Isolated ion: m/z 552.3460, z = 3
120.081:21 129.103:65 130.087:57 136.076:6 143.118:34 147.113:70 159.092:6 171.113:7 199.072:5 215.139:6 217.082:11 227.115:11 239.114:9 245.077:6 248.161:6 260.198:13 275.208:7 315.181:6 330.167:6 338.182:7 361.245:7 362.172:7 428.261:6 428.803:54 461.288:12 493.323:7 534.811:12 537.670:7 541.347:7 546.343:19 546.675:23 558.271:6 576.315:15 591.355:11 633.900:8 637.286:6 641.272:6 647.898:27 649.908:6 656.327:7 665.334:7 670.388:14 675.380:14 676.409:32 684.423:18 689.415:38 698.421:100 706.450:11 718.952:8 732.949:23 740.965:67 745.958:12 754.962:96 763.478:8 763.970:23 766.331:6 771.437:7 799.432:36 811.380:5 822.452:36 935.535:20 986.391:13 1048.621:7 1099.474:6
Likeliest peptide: SRIAIEEIRLLTLK - almost certain, 99%
Calculated monoisotopic mass: 1654.0141 Da
Precursor error: +1.2 ppm
Share of listed intensity explained: 59%
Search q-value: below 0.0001
Source protein: Acyl-CoA dehydrogenase family member 11 (Acad11, Q80XL6)
Precursor neutral mass: 1654.016 Da
Order not shown by the fragments: S1-R2, I8-R9
Peak annotations:
129.10 y1-H2O
130.09 y1-NH3
147.11 y1
215.14 int LT
227.12 b2-NH3
260.20 y2
361.25 y3
428.26 b4
428.80 y7^2+
493.32 y8^2+
534.81 b9^2+
541.35 b5
546.34 parent-H2O^3+
546.68 parent-NH3^3+
591.36 b10^2+
647.90 b11^2+
649.91 y11^2+
670.39 b6
689.42 b12-H2O^2+
698.42 b12^2+
706.45 y12^2+
745.96 b13-H2O^2+
754.96 b13^2+
771.44 a7
799.43 b7

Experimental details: The sample under study is from Mus musculus. Digestion protease: trypsin. The measurements used Q Exactive as the mass spectrometer and HCD for fragmentation.